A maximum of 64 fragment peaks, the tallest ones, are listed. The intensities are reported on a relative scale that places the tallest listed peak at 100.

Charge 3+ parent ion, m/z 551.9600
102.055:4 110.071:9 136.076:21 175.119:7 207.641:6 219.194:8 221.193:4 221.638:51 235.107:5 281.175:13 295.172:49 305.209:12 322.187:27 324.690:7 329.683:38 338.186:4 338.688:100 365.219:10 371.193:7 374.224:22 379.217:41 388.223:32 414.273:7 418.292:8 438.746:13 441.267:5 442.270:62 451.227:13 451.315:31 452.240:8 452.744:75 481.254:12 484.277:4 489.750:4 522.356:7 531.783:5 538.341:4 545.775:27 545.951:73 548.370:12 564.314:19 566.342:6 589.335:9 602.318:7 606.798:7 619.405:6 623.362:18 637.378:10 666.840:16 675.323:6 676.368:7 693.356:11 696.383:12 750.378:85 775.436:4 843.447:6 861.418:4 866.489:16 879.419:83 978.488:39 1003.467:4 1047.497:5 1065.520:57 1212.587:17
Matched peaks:
y1	175.119
y2	322.187
y3	451.227
y4	564.314
y5	693.356
y6	750.378
y7	879.419
y8	978.488
y8²⁺	489.750
y9	1065.520
y10	1212.587
y10²⁺	606.798
b1	442.270
b1²⁺	221.638
b2	589.335
b2²⁺	295.172
b3	676.368
b3²⁺	338.688
b4	775.436
b4²⁺	388.223
b5²⁺	452.744
b6²⁺	481.254
b7²⁺	545.775
b8²⁺	602.318
b9²⁺	666.840
y7-H2O	861.418
y9-H2O	1047.497
b3-H2O²⁺	329.683
b4-H2O²⁺	379.217
a1	414.273
precursor-H2O³⁺	545.951
FS internal	235.107
imm(E)	102.055
imm(H)	110.071
Matches:
  (itraq8)-HFSVEGQ(deam)LEFR (confidence 0.99)
Elemental formula: C68[13C]7H112N19[15N]O22 | Mass error: +7.0 ppm | Backbone bonds with an ion: 10 of 10 | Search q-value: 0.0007 | Taxon: Phaeodactylum tricornutum | Neutral mass: 1652.858 Da | Stretches of unproven order: none

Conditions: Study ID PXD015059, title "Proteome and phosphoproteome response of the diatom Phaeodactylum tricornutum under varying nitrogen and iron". Origin (species): Phaeodactylum tricornutum. Sample details: material: cells. Proteins were proteolysed with trypsin. The data come from LTQ Orbitrap Velos.